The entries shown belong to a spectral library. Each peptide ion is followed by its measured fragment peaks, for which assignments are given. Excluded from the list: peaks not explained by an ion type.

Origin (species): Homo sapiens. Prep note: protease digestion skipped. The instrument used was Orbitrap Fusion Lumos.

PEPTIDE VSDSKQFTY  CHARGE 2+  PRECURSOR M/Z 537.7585
```text
120.081 (61) [immonium F];
136.076 (180) [immonium Y];
159.113 (245) [a2];
182.081 (392) [y1];
187.107 (268) [b2];
283.128 (186) [y2];
459.219 (59) [internal DSKQ];
558.257 (37) [y4];
627.307 (38) [b6-H2O];
645.320 (108) [b6];
686.350 (85) [y5];
764.393 (100) [a7];
773.381 (212) [y6];
792.387 (243) [b7];
865.444 (100) [a8];
870.399 (91) [y7-H2O];
875.429 (203) [b8-H2O];
888.408 (677) [y7];
893.435 (352) [b8];
957.432 (226) [y8-H2O];
975.440 (1000) [y8]
```
Assignment confidence: 0.99

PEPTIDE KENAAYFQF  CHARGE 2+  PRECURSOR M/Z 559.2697
```text
101.071 (26) [immonium Q];
120.081 (625) [immonium F];
136.076 (85) [immonium Y];
166.086 (283) [y1];
276.134 (325) [y2-H2O];
277.118 (175) [y2-NH3];
283.143 (45) [internal YF-CO];
294.144 (82) [y2];
311.138 (34) [internal YF];
372.186 (20) [b3];
386.166 (16) [internal ENAA];
420.187 (30) [internal NAAY];
424.185 (83) [y3-NH3];
426.197 (18) [b4-NH3];
439.196 (33) [internal YFQ];
441.212 (24) [y3];
443.224 (42) [b4];
497.234 (44) [b5-NH3];
514.261 (256) [b5];
649.329 (74) [a6];
659.314 (49) [b6-H2O];
660.298 (82) [b6-NH3];
677.324 (1000) [b6];
796.397 (118) [a7];
806.379 (34) [b7-H2O];
807.368 (55) [b7-NH3];
824.392 (505) [b7];
924.456 (22) [a8];
934.440 (31) [b8-H2O];
935.427 (85) [b8-NH3];
952.450 (276) [b8]
```
Assignment confidence: 0.99

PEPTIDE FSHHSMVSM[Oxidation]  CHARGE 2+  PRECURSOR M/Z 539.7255
```text
102.055 (13) [y1-CH4SO];
110.071 (68) [immonium H];
120.080 (87) [immonium F];
166.053 (677) [y1];
189.087 (254) [y2-CH4SO];
207.113 (27) [a2];
235.074 (122) [y2-H2O];
253.085 (1000) [y2];
275.125 (33) [internal HH];
352.153 (40) [y3];
372.166 (52) [b3];
448.196 (53) [b8-H2O++];
455.205 (33) [internal HSMV];
457.200 (39) [b8++];
481.230 (152) [a4];
491.212 (30) [b4-H2O];
509.224 (148) [b4];
530.720 (57) [p-H2O++];
578.248 (121) [b5-H2O];
596.257 (228) [b5];
699.301 (45) [a6];
709.288 (303) [b6-H2O];
727.295 (497) [b6];
798.371 (189) [a7];
808.349 (125) [b7-H2O];
826.367 (665) [b7];
895.384 (308) [b8-H2O];
913.396 (132) [b8]
```
Assignment confidence: 0.99

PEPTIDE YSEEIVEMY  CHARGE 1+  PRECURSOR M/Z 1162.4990
```text
136.076 (422) [immonium Y];
182.081 (116) [y1];
223.107 (140) [a2];
251.102 (319) [b2];
313.121 (134) [y2];
324.191 (81) [internal EIV-H2O];
328.113 (217) [internal SEE-H2O];
342.201 (204) [internal EIV];
346.124 (1000) [internal SEE];
354.165 (152) [internal EEI-H2O];
360.158 (65) [internal VEM];
372.176 (271) [internal EEI];
380.144 (290) [b3];
459.208 (389) [internal SEEI];
471.244 (85) [internal EEIV];
481.192 (188) [a4];
491.176 (348) [b4-H2O];
509.187 (943) [b4];
594.276 (305) [a5];
604.260 (142) [b5-H2O];
622.270 (189) [b5];
703.332 (52) [b6-H2O];
721.340 (60) [b6]
```
Assignment confidence: 0.99